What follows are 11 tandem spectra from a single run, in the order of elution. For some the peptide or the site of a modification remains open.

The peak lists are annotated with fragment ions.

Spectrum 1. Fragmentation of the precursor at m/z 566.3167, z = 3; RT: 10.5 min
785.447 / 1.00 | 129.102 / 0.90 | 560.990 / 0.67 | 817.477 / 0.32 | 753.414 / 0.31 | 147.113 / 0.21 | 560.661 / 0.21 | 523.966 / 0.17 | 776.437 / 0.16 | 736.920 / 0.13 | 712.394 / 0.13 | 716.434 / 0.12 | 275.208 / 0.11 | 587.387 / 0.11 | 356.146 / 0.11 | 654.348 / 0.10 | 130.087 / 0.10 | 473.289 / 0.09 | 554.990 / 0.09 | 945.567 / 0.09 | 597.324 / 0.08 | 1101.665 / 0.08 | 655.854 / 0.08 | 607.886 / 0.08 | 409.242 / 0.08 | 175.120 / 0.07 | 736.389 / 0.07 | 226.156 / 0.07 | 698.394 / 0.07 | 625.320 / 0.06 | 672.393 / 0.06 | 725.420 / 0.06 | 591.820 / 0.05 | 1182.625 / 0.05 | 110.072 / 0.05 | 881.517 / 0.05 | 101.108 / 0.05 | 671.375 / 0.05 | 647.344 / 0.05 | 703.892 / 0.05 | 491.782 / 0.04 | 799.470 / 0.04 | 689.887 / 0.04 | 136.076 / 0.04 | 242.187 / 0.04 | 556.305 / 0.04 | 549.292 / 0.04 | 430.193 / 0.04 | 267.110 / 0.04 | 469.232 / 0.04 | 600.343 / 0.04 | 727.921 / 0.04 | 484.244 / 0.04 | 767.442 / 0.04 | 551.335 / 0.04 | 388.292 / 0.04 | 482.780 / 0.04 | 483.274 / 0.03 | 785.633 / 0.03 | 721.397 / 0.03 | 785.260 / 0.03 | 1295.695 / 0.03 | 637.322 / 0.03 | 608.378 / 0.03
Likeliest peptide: no confident match

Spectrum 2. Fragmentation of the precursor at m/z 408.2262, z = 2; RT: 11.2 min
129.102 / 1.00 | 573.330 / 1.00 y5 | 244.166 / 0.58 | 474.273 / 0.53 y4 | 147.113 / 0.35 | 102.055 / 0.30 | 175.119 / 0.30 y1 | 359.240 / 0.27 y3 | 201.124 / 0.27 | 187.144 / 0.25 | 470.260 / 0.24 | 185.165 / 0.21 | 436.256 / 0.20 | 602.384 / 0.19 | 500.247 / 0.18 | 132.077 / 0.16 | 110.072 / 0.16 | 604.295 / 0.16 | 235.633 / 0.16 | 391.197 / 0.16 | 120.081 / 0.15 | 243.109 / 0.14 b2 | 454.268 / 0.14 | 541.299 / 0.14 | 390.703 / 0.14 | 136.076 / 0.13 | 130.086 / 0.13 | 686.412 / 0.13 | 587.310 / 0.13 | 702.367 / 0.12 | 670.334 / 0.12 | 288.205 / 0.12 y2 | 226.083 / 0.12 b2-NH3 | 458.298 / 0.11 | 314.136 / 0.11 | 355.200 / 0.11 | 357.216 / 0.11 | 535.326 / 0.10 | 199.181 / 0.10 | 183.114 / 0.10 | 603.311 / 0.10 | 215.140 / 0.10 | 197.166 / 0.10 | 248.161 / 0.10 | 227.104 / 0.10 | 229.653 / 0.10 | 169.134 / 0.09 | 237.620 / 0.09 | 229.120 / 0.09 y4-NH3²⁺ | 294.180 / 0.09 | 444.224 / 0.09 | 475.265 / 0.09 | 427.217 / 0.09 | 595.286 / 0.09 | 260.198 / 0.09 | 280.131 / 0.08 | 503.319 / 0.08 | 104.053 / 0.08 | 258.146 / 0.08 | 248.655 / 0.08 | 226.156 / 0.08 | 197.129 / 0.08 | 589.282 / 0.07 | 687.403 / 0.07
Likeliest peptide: NQVDAIR
Assignment confidence: favoured, 75%

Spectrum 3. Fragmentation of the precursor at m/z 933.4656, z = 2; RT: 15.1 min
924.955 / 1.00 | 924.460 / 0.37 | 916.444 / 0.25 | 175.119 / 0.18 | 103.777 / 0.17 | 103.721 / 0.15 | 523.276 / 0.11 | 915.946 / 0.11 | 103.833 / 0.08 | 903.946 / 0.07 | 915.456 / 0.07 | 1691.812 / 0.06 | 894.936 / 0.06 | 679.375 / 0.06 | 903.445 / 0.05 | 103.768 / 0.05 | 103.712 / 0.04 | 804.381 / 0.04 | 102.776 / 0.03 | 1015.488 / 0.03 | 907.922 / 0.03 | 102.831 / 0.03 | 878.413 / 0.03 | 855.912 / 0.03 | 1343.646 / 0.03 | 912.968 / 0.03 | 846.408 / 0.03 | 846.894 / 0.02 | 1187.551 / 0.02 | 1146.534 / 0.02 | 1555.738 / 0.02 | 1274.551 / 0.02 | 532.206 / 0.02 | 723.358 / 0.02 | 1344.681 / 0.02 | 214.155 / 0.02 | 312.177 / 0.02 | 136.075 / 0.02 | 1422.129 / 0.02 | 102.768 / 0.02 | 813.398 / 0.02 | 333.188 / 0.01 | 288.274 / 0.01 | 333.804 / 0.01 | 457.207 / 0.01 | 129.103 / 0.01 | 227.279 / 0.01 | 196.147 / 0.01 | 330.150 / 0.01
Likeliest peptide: not identified

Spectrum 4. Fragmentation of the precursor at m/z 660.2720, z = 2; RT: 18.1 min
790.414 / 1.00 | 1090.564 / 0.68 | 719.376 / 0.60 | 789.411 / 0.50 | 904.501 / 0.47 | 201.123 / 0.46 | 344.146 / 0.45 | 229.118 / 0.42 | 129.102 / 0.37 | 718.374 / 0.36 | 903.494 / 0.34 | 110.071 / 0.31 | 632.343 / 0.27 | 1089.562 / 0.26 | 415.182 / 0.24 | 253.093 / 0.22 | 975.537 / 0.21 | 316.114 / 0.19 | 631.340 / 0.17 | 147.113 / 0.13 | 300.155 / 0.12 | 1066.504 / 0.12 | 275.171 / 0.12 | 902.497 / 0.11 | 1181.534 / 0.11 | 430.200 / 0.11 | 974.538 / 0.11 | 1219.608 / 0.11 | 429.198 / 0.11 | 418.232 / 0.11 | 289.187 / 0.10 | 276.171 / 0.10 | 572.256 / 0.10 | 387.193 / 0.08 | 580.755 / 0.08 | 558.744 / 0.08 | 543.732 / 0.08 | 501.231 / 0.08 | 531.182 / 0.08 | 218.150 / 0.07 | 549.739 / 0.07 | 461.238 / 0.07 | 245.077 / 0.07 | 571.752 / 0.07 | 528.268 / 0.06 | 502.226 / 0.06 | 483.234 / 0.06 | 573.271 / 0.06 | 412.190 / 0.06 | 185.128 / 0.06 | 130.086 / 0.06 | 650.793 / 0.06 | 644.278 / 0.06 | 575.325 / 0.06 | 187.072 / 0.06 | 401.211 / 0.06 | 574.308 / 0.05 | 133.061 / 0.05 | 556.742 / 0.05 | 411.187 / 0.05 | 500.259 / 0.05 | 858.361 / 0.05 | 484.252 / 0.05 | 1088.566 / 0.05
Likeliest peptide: none found
A peptide near this m/z would explain some peaks: VEDALASGGVEAAK (2+, m/z 658.84): y1 147.113 | y2 218.150 | b2 229.118 | y3 289.187 | b3 344.146 | b4 415.182 | y4 418.232 | b5 528.268 | y7 631.340 | y8 718.374 | y9 789.411 | y10 902.497

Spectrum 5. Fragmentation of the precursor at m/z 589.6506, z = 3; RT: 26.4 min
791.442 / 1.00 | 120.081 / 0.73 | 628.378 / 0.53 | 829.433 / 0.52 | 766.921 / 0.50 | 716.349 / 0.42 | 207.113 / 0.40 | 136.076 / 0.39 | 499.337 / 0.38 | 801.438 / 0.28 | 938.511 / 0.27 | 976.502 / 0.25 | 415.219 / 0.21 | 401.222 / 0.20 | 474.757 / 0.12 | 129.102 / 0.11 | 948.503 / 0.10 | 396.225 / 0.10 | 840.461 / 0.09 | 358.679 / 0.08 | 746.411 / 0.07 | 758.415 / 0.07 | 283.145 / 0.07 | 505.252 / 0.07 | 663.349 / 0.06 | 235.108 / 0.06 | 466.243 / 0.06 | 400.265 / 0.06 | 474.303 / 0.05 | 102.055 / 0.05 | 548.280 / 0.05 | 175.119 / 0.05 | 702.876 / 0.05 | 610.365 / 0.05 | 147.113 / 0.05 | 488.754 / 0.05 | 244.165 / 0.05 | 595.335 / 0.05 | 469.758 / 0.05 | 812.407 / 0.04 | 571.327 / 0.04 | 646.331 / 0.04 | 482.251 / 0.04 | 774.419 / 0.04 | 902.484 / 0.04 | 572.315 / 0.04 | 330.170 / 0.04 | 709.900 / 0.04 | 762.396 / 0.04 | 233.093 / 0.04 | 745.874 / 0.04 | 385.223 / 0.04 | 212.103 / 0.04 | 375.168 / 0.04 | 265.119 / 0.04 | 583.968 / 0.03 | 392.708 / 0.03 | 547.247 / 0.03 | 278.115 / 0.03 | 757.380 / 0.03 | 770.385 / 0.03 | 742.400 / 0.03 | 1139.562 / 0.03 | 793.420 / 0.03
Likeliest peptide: no confident match

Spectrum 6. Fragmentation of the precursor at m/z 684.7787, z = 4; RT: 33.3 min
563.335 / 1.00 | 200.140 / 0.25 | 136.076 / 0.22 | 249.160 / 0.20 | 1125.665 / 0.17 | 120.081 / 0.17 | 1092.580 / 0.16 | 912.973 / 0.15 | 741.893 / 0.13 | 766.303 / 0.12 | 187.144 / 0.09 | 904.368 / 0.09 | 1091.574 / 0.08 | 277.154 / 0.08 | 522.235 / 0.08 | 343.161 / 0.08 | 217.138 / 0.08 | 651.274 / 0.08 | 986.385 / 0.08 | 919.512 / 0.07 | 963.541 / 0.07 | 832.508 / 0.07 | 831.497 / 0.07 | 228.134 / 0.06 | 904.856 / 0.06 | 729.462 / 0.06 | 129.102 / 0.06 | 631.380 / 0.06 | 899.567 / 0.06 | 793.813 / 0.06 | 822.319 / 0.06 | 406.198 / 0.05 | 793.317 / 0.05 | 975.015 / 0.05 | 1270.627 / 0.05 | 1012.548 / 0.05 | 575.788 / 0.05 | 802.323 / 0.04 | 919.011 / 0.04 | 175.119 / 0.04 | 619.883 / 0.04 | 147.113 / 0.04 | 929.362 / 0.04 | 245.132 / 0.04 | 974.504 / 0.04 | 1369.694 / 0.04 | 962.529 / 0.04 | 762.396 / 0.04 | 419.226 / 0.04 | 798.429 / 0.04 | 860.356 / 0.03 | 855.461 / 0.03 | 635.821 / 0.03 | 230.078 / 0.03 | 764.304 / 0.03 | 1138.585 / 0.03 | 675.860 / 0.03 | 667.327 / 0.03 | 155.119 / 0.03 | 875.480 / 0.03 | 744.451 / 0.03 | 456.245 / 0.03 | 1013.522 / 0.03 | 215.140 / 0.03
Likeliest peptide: no confident match
A peptide near this m/z would explain some peaks: YIEMSLSGNIIK (2+, m/z 684.37): y1 147.113 | b2 277.154 | b3 406.198 | y6 631.380 | y8 831.497 | y9 962.529 | y10 1091.574

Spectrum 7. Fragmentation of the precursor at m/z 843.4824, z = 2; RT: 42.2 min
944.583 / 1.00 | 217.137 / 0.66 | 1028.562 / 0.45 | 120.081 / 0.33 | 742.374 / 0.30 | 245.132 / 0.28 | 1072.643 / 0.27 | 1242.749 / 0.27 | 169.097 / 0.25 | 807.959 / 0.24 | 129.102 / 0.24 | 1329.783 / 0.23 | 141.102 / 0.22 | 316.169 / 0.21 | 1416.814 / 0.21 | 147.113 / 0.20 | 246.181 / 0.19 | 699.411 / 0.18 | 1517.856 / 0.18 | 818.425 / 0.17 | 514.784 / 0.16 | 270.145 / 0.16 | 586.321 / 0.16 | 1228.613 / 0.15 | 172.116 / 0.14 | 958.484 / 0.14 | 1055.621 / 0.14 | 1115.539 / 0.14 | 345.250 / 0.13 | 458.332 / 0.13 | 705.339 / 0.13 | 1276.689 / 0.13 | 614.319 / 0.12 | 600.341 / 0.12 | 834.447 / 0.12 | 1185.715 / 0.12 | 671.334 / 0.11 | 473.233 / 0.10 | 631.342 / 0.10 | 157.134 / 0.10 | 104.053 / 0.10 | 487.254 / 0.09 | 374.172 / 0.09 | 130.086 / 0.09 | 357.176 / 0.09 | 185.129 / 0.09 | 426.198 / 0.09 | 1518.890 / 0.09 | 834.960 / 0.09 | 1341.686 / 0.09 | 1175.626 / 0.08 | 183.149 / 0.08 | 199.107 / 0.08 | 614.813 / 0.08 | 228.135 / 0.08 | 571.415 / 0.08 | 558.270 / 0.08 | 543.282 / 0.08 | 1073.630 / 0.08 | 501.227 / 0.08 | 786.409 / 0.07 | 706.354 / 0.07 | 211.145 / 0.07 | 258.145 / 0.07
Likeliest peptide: no peptide assigned
A peptide near this m/z would explain some peaks: MIALSVDGAASHNEWIKDINEVQNTTVTFPIIADEDKK (5+, m/z 843.43): y1 147.113 | b2 245.132 | b3 316.169 | y6 705.339 | y7 818.425 | y9 1028.562 | y10 1175.626

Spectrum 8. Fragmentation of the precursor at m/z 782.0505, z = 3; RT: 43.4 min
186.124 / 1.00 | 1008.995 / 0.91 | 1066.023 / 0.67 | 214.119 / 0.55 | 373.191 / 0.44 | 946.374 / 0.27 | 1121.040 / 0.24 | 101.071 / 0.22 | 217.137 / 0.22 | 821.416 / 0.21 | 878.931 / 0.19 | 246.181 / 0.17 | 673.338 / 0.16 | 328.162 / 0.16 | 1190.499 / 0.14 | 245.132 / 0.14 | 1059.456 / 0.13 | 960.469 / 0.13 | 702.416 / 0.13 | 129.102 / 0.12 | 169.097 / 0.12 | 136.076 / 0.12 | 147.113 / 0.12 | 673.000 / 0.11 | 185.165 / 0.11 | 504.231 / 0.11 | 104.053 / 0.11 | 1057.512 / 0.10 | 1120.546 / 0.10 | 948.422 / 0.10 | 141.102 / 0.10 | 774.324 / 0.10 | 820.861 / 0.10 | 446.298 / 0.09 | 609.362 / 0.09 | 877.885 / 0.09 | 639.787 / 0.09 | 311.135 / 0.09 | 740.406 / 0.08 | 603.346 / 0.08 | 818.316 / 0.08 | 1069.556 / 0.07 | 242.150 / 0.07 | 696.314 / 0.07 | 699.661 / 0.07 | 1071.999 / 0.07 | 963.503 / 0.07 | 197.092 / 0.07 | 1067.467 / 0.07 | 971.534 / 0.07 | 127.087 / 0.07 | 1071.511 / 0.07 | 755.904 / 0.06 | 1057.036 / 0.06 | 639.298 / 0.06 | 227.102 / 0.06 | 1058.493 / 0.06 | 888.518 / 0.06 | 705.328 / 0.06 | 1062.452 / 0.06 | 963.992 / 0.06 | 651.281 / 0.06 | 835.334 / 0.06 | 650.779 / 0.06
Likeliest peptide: not identified

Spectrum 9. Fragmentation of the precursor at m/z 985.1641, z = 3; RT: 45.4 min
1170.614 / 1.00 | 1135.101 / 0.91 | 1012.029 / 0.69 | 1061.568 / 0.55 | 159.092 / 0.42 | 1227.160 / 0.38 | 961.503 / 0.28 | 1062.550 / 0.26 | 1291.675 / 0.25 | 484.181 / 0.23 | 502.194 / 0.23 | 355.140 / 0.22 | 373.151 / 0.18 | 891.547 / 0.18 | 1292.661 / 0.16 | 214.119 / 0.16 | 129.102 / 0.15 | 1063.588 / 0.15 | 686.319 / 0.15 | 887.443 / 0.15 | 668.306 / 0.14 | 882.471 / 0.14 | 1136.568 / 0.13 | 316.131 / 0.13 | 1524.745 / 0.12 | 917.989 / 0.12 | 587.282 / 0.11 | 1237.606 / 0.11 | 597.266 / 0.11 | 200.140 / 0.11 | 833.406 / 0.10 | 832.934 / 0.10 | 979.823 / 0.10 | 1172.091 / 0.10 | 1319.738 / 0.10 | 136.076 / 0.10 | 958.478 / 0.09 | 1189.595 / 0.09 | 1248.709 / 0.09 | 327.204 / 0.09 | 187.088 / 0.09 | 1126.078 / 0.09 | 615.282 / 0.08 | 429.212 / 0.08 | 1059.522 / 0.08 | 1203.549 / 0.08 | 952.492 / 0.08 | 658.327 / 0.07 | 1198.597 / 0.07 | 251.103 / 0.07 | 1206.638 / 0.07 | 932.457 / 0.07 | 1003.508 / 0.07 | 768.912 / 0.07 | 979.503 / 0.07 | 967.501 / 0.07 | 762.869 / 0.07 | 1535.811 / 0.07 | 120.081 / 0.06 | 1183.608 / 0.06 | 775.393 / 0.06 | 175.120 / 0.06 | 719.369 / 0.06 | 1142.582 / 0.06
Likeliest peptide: none found

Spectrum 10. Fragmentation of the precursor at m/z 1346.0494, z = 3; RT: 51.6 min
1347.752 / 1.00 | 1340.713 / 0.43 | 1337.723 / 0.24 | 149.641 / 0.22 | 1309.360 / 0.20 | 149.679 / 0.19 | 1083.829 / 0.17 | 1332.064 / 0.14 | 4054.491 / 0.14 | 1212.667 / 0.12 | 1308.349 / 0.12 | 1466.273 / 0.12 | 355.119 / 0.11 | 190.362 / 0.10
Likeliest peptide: unassigned

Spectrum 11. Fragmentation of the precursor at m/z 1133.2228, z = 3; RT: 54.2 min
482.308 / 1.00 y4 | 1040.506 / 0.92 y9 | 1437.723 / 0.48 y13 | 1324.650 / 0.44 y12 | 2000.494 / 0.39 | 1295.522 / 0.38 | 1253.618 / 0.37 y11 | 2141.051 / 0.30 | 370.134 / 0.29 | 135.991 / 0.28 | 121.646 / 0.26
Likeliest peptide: ANEEAENTYQTPLEVATVIANVAEDENPPLR
Assignment confidence: uncertain, 60%

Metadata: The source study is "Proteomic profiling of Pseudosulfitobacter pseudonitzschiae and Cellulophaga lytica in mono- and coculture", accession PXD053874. The study covers Cellulophaga lytica and Pseudosulfitobacter pseudonitzschiae. Recorded for this sample: material: cells from agar colonies; medium: RMAR agar (1.2% agar). Cleaved with trypsin. Measured on Orbitrap Exploris 480 (HCD).